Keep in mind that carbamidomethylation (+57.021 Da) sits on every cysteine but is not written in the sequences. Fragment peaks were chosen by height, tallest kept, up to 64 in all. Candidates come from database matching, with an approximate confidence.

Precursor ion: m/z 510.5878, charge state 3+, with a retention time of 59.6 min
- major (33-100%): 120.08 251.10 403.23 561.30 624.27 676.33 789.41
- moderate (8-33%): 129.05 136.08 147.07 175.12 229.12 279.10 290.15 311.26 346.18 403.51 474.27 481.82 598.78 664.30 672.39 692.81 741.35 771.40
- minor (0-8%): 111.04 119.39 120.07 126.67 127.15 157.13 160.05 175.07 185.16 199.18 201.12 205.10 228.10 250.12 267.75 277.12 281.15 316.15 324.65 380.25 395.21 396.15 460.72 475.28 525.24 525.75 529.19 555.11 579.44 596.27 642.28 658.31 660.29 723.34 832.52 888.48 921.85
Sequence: N(+0.98)YYSLVLDSALDR - confident
Elemental formula: C68H104N16O24 | Monoisotopic mass: 1528.7409 Da | Precursor error: +0.4 ppm | Matched intensity: 64% | Cleavages seen: 10 of 12 | Neutral mass: 1528.742 Da
Peaks accounted for:
676.33: y6+
561.30: y5+
251.10: a2+
403.23: y3+
789.41: y7+
624.27: b5-H2O+
474.27: y4+
741.35: b6+
279.10: b2+
175.12: y1+
136.08: imm. Y
290.15: y2+
229.12: internal-LD
771.40: y7-H2O+
888.48: y8+
723.34: b6-H2O+
201.12: internal-SL
642.28: b5+
529.19: b4+
658.31: y6-H2O+
395.21: y7++
281.15: y5++
316.15: internal-LDS

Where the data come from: The sample material stems from Homo sapiens. The proteins had been digested by trypsin. The fragments were produced by HCD.